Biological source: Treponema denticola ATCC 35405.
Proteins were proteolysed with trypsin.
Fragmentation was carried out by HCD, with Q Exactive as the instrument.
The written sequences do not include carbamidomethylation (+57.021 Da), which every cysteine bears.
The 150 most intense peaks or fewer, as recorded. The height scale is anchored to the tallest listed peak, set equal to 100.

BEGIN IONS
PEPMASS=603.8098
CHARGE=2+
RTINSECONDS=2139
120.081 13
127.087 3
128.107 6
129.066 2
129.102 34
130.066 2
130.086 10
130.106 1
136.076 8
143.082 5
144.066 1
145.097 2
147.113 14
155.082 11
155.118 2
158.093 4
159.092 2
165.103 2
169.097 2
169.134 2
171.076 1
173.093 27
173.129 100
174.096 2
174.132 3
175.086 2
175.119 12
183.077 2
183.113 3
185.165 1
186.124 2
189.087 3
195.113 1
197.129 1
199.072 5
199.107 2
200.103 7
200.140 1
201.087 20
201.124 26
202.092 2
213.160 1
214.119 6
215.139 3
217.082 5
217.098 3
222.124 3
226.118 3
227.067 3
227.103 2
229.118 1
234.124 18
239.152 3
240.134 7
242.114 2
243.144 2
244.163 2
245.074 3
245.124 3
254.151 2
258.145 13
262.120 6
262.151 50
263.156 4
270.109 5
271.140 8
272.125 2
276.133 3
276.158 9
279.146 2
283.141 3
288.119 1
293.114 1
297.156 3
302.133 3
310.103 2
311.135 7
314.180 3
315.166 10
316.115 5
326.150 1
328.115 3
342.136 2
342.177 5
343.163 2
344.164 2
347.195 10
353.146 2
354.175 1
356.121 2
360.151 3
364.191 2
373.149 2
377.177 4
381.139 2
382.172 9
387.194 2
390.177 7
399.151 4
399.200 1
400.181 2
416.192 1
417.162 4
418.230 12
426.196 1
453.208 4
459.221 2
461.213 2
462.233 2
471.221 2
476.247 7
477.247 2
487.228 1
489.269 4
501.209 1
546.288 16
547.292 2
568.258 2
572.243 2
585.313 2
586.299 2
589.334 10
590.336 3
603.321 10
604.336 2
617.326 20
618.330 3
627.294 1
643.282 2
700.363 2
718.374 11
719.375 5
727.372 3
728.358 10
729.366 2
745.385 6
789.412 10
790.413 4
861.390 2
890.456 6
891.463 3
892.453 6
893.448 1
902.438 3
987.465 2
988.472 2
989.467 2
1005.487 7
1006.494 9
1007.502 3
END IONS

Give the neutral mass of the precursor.
1205.605 Da, where the mass equals 2 times (m/z − 1.00728).

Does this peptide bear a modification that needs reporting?
The answer is no.

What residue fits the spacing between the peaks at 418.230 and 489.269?
Observed difference: 71.039. Matching residue: alanine (A). Residue mass: 71.037.

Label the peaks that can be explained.
147.113: y1, 276.158: y2, 347.195: y3, 418.230: y4, 489.269: y5, 546.288: y6, 617.326: y7, 745.385: y8, 892.453: y9, 1006.494: y10, 201.124: b2, 315.166: b3, 462.233: b4, 129.102: y1-H2O, 130.086: y1-NH3, 258.145: y2-H2O, 727.372: y8-H2O, 728.358: y8-NH3, 364.191: y8-H2O²⁺, 989.467: y10-NH3, 183.113: b2-H2O, 297.156: b3-H2O, 173.129: a2, 200.103: internal-AGA, 214.119: internal-AAA, 271.140: internal-AGAA, 272.125: internal-AAE, 343.163: internal-AAAE, 390.177: internal-NFQ, 461.213: internal-NFQA, 120.081: immonium F, 130.106: y1-H2O+i, 174.132: a2+i, 547.292: y6+i, 618.330: y7+i, 729.366: y8-NH3+i, 893.448: y9+i, 1007.502: y10+i

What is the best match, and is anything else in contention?
* TVNFQAGAAAEK [near certain]

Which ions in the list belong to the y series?
y1, y2, y3, y4, y5, y6, y7, y8, y9 and y10.

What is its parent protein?
Adenylate cyclase, putative (TDE_1986, Q73L79), residues 56 to 67.